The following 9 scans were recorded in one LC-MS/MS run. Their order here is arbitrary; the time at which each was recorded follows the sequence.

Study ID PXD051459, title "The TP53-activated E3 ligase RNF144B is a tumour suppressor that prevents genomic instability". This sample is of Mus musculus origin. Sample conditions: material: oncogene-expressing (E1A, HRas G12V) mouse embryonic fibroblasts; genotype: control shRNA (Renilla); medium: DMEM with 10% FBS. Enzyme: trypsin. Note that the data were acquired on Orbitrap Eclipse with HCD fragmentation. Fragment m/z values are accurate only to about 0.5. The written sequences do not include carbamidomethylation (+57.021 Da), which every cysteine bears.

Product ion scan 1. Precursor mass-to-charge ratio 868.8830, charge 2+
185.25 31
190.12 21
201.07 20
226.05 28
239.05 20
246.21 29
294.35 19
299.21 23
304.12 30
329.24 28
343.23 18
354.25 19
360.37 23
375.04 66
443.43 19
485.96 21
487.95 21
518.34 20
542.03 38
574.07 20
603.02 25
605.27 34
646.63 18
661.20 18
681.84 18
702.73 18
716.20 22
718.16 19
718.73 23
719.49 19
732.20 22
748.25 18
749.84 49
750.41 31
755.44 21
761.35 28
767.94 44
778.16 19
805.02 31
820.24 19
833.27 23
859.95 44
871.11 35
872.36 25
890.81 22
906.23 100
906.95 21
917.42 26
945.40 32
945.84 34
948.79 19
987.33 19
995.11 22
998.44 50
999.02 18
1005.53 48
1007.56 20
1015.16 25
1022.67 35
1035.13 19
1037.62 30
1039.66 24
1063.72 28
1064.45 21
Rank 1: DGMALDEVWDSSHFK, 99%
Fragment ions:
* 294.35 = y2
* 518.34 = y4
* 605.27 = y5
* 906.23 = y7
* 1005.53 = y8
* 681.84 = y11++
* 304.12 = b3
* 375.04 = b4
* 603.02 = b6
* 732.20 = b7
* 859.95 = prec-H2O++
RT: 79.1 min

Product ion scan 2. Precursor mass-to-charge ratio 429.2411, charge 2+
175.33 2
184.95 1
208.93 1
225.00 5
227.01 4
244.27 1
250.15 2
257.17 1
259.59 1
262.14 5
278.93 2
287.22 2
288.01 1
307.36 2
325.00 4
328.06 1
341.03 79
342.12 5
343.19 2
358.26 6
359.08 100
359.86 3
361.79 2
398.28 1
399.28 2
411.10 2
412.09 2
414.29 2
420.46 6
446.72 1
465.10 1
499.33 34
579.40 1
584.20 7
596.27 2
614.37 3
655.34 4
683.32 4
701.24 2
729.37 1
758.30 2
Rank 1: GWVRPSR, 95%
Fragment ions:
* 262.14 = y2
* 359.08 = y3
* 614.37 = y5
* 343.19 = b3
* 499.33 = b4
* 683.32 = b6
* 655.34 = a6
RT: 7.4 min

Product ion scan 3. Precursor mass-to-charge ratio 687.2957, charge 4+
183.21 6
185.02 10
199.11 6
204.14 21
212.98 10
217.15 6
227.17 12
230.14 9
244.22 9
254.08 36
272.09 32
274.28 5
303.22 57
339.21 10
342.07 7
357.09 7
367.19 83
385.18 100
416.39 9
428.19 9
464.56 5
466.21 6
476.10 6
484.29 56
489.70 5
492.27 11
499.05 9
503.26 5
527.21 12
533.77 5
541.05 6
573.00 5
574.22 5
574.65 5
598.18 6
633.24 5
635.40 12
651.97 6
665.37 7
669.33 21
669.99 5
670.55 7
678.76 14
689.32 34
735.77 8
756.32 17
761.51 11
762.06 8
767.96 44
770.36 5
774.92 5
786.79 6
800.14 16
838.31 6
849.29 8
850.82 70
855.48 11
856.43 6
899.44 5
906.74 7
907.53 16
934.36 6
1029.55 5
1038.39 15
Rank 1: NDDTPEDFLTDQQDEKPEHSEEK, 99%
Fragment ions:
* 492.27 = y4
* 855.48 = y7
* 678.76 = y11++
* 800.14 = y13++
* 850.82 = y14++
* 1038.39 = y17++
* 767.96 = y19+++
* 230.14 = b2
* 272.09 = b5++
* 934.36 = b8
* 838.31 = y7-NH3
* 669.33 = y11-H2O++
* 212.98 = b2-NH3
* 428.19 = b4-H2O or y7++
* 856.43 = y7 M+1
RT: 45.3 min

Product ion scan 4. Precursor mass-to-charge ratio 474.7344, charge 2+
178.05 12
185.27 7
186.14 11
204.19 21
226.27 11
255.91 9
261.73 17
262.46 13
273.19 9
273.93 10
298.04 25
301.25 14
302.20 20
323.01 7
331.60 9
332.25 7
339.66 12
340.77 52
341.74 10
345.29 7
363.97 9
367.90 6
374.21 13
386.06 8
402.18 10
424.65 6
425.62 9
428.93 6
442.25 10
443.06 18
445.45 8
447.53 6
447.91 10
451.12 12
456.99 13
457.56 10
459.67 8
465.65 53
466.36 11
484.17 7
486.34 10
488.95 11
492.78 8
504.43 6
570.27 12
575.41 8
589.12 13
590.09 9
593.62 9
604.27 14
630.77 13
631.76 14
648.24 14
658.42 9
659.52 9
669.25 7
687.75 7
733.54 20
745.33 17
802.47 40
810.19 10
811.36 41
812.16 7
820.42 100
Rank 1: KSEDDGIGK, 99%
Fragment ions:
* 204.19 = y2
* 374.21 = y4
* 604.27 = y6
* 820.42 = y8
* 345.29 = b3
* 745.33 = b7
* 802.47 = b8
* 186.14 = y2-H2O
* 442.25 = b4-H2O
* 465.65 = prec-H2O++
RT: 5.4 min

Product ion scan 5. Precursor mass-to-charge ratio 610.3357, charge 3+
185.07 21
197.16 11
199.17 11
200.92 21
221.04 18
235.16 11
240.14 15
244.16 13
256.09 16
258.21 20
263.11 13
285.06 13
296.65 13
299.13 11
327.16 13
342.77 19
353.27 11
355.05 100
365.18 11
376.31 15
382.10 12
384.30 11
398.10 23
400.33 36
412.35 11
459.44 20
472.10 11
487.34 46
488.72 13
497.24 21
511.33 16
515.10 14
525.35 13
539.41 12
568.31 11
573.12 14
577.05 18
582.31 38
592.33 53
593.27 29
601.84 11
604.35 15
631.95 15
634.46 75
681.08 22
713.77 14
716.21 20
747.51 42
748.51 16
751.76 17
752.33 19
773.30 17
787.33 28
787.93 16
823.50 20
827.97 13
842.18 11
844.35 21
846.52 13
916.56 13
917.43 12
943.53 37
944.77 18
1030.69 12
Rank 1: GLSLGSAVNSPVLFSPAGR, 99%
Fragment ions:
* 400.33 = y4
* 200.92 = y4++
* 487.34 = y5
* 634.46 = y6
* 747.51 = y7
* 846.52 = y8
* 943.53 = y9
* 1030.69 = y10
* 573.12 = y11++
* 258.21 = b3
* 827.97 = b18++
* 353.27 = b4-H2O
* 748.51 = y7 M+1
RT: 85.9 min

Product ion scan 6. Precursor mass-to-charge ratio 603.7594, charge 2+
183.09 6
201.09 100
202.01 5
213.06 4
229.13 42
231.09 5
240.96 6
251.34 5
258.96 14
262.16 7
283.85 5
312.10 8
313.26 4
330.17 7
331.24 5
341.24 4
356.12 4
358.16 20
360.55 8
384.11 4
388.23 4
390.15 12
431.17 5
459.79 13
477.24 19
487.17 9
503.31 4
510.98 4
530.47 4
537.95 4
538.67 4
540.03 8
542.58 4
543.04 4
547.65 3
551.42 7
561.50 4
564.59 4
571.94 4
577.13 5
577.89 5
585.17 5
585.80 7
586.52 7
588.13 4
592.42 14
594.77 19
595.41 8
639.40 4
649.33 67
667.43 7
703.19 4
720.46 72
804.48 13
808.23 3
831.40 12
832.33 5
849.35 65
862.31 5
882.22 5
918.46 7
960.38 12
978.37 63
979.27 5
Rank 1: DLEEAGDSGADK, 99%
Fragment ions:
* 262.16 = y2
* 390.15 = y4
* 477.24 = y5
* 592.42 = y6
* 649.33 = y7
* 720.46 = y8
* 849.35 = y9
* 978.37 = y10
* 229.13 = b2
* 358.16 = b3
* 487.17 = b4
* 831.40 = y9-H2O
* 960.38 = y10-H2O
* 201.09 = a2
* 330.17 = a3
* 594.77 = prec-H2O++
* 979.27 = y10 M+1
RT: 19.8 min

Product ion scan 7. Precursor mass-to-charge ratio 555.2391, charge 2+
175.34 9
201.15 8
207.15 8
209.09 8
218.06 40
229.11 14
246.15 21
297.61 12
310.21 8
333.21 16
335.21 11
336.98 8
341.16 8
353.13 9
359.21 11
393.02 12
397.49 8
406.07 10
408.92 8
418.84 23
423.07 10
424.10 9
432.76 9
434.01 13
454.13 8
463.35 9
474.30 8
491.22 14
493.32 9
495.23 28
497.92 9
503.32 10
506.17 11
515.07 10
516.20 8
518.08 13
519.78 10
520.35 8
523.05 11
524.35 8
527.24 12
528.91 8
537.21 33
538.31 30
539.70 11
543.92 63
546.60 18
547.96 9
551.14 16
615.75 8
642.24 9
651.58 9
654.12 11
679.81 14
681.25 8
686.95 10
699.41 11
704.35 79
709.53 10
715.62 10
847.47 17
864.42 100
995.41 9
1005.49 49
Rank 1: NMCGENASVK, 99%
Fragment ions:
* 333.21 = y3
* 704.35 = y7
* 864.42 = y8
* 432.76 = y8++
* 995.41 = y9
* 406.07 = b3
* 218.06 = a2
* 229.11 = b2-NH3 or y2-NH3
* 246.15 = y2 or b2
RT: 13.5 min

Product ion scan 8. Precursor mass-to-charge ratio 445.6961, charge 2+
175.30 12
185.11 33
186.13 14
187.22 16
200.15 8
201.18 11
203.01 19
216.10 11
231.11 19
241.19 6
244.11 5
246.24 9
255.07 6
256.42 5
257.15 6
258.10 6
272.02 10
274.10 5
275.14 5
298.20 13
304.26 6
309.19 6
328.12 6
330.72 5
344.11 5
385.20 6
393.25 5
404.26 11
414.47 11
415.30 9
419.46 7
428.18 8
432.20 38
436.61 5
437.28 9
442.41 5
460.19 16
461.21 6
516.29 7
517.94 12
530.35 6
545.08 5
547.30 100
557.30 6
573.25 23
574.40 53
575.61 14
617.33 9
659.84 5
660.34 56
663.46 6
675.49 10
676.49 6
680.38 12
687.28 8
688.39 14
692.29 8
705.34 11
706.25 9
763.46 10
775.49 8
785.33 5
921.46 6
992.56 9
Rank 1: DDLDQER, 99%
Fragment ions:
* 175.30 = y1
* 304.26 = y2
* 432.20 = y3
* 547.30 = y4
* 660.34 = y5
* 330.72 = y5++
* 775.49 = y6
* 231.11 = b2
* 344.11 = b3
* 530.35 = y4-NH3
* 203.01 = a2
RT: 15.5 min

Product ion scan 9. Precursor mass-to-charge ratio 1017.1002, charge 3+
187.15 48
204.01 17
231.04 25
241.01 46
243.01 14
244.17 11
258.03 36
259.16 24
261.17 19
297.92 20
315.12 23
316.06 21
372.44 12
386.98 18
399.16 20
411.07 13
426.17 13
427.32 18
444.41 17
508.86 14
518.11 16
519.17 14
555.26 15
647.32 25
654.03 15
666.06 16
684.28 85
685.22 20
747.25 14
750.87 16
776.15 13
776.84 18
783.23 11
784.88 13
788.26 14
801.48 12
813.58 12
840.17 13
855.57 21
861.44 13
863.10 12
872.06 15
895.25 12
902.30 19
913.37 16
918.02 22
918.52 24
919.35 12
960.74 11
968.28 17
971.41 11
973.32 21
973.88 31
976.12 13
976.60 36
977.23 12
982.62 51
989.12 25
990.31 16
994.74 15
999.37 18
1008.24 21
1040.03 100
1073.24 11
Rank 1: EEGEQEVAVDEGSDENKVEAEEEGAENK, 99%
Fragment ions:
* 261.17 = y2
* 647.32 = y6
* 976.60 = y9
* 918.02 = y17++
* 982.62 = y18++
* 1040.03 = y19++
* 801.48 = b7
* 971.41 = b9
* 1073.24 = b20++
* 241.01 = b2-H2O
* 555.26 = b5-H2O
* 684.28 = b6-H2O
* 231.04 = a2 or y4++
RT: 43.0 min